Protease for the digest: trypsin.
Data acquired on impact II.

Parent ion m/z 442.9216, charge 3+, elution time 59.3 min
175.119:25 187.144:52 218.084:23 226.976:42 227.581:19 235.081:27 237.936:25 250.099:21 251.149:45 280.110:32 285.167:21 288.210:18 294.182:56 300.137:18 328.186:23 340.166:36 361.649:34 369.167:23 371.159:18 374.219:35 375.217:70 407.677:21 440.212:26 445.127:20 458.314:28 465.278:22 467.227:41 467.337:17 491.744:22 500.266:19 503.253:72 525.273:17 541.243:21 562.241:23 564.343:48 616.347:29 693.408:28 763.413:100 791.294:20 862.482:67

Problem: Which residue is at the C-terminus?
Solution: Arginine (R).

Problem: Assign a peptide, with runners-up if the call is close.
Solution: TILHVFLEQAR (99%)

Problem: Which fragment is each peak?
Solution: 175.12 -> y1; 187.14 -> a2; 374.22 -> y3; 465.28 -> b4; 500.27 -> y8²⁺; 503.25 -> y4; 564.34 -> b5; 616.35 -> y5; 693.41 -> b6-H2O; 763.41 -> y6; 862.48 -> y7

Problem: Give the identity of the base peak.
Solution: You are looking at y6 at m/z 763.413, which corresponds to the last 6 residues (FLEQAR), charge 1+.

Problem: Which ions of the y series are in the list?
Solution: y1, y3, y4, y5, y6, y7 and y8.

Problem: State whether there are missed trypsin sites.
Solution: None.

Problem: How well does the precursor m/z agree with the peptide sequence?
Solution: Theoretical m/z 442.9225; mass error -2.0 ppm.